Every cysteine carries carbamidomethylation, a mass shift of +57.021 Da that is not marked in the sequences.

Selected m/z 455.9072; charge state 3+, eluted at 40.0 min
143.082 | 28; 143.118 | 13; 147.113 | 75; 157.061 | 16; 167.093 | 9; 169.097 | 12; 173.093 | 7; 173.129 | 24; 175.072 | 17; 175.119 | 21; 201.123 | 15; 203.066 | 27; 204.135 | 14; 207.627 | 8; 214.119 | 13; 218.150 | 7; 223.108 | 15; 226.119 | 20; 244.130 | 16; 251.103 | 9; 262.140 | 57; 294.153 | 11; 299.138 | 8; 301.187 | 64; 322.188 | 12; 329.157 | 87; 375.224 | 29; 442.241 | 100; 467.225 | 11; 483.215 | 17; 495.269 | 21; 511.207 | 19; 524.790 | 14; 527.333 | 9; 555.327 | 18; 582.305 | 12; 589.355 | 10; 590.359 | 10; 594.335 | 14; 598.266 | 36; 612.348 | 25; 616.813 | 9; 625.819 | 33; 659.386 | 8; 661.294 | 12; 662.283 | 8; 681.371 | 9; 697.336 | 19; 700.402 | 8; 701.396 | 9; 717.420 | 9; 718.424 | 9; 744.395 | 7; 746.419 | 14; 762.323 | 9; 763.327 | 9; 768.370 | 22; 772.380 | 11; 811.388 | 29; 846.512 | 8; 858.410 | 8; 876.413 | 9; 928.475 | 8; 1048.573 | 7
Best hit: RGDIIGCVGHPGK [very high]
Molecular formula: C57H96N20O17S; Matched intensity: 39%; Backbone bonds with an ion: 10 of 12; Protein's organism: Bombyx mori; Observed mass: 1364.700 Da
Peak annotations:
442.241 b4
329.157 b3
147.113 y1
301.187 y3
811.388 y8
612.348 b6
495.269 y5
555.327 b5
204.135 y2
594.335 y6
772.380 b7
527.333 a5
928.475 b9

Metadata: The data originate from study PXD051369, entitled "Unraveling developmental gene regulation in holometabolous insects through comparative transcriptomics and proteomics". Species: Bombyx mori. The proteins had been digested by trypsin. Precursors were fragmented using HCD; instrument: Orbitrap Exploris 480.